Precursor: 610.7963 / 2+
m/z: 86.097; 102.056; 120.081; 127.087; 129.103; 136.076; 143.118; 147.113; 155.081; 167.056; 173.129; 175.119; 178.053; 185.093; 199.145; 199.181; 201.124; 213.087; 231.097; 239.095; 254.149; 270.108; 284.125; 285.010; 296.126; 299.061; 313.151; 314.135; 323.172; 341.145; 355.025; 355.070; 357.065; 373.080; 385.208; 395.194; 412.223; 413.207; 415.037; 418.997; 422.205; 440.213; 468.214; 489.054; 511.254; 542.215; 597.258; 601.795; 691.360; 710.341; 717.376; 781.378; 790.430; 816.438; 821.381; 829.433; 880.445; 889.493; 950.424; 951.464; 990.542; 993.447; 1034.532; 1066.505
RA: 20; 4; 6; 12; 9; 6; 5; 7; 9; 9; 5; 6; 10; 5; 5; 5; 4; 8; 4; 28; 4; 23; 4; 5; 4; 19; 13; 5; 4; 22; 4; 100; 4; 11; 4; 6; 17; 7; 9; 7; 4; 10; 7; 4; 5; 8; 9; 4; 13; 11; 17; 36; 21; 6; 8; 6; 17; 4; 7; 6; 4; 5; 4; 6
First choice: GPDAVALESSM[Oxidation]K
P(correct): 99%
Theoretical neutral mass: 1219.5755 Da
Precursor error: +2.1 ppm
Measured neutral mass: 1219.578 Da
Order taken from the database: G1-P2, S9-M11
Explained peaks: 781.378 -> y7, 270.108 -> b3, 341.145 -> b4, 86.097 -> imm L/I, 717.376 -> y7-CH4SO, 880.445 -> y8, 313.151 -> a4, 127.087 -> a2, 710.341 -> y6, 440.213 -> b5, 129.103 -> y1-H2O, 597.258 -> y5, 155.081 -> b2, 468.214 -> y4, 147.113 -> y1, 1066.505 -> y10, 511.254 -> b6, 284.125 -> internal PDA, 102.056 -> imm E, 422.205 -> b5-H2O, 601.795 -> parent-H2O++

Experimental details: The study's record names Caenorhabditis briggsae and Pristionchus pacificus. The sample: material: whole animals (gravid adults); genotype: wild type; treatment: IgG control (rabbit IgG); time: adult; extract: immunoprecipitation. Protease used: trypsin. Acquisition: HCD on Q Exactive Plus.